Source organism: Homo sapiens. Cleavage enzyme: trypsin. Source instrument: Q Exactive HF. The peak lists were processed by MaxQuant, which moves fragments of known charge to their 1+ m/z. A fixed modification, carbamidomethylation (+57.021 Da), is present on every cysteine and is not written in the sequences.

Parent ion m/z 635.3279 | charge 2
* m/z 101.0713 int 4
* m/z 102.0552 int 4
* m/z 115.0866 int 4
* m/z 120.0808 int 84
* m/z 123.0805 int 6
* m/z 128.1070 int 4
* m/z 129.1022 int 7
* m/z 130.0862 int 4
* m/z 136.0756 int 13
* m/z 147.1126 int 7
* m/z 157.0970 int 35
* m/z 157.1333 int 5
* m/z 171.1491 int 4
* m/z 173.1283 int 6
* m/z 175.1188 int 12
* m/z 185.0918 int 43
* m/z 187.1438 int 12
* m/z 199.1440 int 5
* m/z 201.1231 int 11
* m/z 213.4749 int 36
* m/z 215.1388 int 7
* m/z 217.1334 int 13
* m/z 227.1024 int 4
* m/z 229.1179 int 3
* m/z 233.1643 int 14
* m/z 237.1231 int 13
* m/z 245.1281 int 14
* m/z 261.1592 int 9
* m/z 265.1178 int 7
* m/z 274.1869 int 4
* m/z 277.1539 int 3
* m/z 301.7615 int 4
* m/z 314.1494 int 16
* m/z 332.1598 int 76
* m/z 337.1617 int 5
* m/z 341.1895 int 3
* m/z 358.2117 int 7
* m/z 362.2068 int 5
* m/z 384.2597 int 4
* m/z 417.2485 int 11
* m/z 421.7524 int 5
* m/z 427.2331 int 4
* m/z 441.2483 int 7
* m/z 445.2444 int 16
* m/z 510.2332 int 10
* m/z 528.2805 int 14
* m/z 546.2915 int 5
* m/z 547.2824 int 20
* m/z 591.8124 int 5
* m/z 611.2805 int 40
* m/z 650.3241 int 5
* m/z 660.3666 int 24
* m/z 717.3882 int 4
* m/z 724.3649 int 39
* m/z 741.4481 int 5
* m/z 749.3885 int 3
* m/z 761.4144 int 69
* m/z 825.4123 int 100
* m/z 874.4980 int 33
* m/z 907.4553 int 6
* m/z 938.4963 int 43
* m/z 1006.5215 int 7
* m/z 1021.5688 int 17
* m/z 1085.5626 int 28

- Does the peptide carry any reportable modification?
  Yes. Reportable: oxidation on M9.

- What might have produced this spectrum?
  SPFLTITSM(ox)TR
Estimated confidence: confident, 99%

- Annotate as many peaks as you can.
  175.1188 y1
510.2332 y4
611.2805 y5
724.3649 y6
825.4123 y7
938.4963 y8
1085.5626 y9
591.8124 y10(2+)
185.0918 b2
332.1598 b3
445.2444 b4
546.2915 b5
547.2824 y5-64
660.3666 y6-64
761.4144 y7-64
874.4980 y8-64
1021.5688 y9-64
314.1494 b3-18
427.2331 b4-18
528.2805 b5-18
157.0970 a2
417.2485 a4
187.1438 internal-LT-28
215.1388 internal-LT
217.1334 internal-PF-28
233.1643 internal-FL-28
245.1281 internal-PF
261.1592 internal-FL
358.2117 internal-PFL
362.2068 internal-FLT
120.0808 imm. F

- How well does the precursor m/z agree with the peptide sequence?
  Compared with the calculated m/z (635.3290), the error amounts to -1.8 ppm.